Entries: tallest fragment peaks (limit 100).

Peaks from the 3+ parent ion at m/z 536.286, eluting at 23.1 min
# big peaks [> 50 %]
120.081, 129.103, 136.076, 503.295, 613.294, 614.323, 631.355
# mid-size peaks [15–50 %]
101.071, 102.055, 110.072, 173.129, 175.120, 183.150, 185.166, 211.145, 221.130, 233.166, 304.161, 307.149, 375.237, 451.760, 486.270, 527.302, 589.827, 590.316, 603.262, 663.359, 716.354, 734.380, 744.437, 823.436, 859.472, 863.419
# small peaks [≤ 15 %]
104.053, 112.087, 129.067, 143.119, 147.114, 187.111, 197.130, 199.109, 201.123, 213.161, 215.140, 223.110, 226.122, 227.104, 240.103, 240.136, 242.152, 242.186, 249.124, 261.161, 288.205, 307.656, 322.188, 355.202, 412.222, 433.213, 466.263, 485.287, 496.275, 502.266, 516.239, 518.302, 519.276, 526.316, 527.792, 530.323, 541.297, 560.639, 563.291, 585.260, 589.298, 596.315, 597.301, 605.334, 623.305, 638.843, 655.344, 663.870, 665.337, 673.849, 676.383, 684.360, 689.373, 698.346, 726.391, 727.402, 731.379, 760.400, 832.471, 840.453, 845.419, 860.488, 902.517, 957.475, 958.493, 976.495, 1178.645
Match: FLKESEELQQSLR (probable, 90%)
Mods: none; Share of listed intensity explained: 41%; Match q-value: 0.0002; Protein: S1 RNA binding domain protein (SAMN02745219_01041, A0A1M6DXP1); Position in protein: 100-112; Order not shown by the fragments: F1-L2, K3-E4
What each peak is:
imm. Q 101.071
imm. E 102.055
imm. R-NH3 112.087
imm. F 120.081
y1 175.120
a2 233.166
b2 261.161
y2 288.205
y3 375.237
y4-H2O 485.287
y4-NH3 486.270
y4 503.295
b4 518.302
b5 605.334
y5-NH3 614.323
y5 631.355
y11-NH3 2+ 665.337
y11 2+ 673.849
b6-H2O 716.354
y6-NH3 727.402
b6 734.380
y6 744.437
b7-H2O 845.419
b7 863.419
b8-H2O 958.493
b8 976.495

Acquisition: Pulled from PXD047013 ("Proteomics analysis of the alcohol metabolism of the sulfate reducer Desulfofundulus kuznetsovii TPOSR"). The biological material was derived from Desulfofundulus sp. TPOSR. Experimental condition: strain: TPOSR (DSM 110707); genome: GCF_011393055.1; material: cells; treatment: lactate (20 mM) as electron donor; time: mid-exponential phase. Enzyme: trypsin. The instrument was Orbitrap Exploris 480, and the fragmentation method was HCD.